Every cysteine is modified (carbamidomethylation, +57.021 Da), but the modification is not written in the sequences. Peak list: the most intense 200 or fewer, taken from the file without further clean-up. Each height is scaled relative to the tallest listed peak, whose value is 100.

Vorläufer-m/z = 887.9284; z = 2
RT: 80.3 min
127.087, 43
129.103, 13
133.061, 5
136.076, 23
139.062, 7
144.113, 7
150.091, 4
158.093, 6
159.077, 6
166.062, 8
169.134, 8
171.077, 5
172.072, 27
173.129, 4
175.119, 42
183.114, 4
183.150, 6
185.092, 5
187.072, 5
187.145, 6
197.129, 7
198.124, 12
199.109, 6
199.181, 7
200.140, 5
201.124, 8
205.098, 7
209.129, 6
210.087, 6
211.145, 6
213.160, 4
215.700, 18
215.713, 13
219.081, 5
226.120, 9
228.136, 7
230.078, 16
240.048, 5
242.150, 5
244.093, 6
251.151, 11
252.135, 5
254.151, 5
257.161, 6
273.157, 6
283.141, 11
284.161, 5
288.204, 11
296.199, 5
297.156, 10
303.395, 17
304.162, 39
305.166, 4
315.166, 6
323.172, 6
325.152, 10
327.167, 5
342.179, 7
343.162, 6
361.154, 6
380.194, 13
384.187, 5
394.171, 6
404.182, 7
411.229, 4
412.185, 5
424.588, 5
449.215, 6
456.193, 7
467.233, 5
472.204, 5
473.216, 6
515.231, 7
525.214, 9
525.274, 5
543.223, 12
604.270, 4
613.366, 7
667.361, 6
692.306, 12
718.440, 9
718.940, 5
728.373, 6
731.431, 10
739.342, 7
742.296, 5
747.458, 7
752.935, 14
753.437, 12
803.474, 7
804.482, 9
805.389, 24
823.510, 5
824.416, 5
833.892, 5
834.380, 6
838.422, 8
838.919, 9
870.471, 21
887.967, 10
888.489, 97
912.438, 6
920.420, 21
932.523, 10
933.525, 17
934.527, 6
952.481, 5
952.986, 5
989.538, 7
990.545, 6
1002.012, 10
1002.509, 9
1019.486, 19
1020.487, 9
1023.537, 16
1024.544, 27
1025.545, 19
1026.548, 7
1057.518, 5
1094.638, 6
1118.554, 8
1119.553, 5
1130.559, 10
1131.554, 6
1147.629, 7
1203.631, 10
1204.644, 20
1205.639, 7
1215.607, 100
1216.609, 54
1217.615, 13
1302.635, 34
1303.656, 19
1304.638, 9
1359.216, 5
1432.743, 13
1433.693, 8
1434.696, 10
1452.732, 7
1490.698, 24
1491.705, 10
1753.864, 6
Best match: GNIGMSPVVDLCLDER (high, 98%)
Theoretical neutral mass: 1773.8390 Da; Error: +1.9 ppm; Explained intensity: 34%; Bond coverage: 12 of 15; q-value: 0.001; Precursor neutral mass: 1773.842 Da; Specificity: one end was not made by the enzyme; Order taken from the database: G1-N2, C12-D14
Peak labels: 158.093 [y(1)-17], 172.072 [b(2)], 175.119 [y(1)], 257.161 [a(3)], 284.161 [internal SPV], 296.199 [internal PVV], 304.162 [y(2)], 305.166 [y(2) iso1], 325.152 [b(4)-17], 342.179 [b(4)], 456.193 [b(5)-17], 473.216 [b(5)], 543.223 [b(6)-17], 692.306 [y(5)], 739.342 [b(8)-17], 805.389 [y(6)], 838.422 [b(9)-17], 920.420 [y(7)], 1019.486 [y(8)], 1020.487 [y(8) iso1], 1118.554 [y(9)], 1119.553 [y(9) iso1], 1215.607 [y(10)], 1216.609 [y(10) iso1], 1217.615 [y(10) iso2], 1302.635 [y(11)], 1433.693 [y(12)], 1434.696 [y(12) iso1], 1490.698 [y(13)], 1491.705 [y(13) iso1]

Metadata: Biological source: Methanococcus maripaludis. Experimental condition: strain: JJ (DSM 2067); genome: CP026606; material: cells; medium: McSe medium. Cleaved with trypsin. The measurements used Q Exactive as the mass spectrometer and HCD for fragmentation.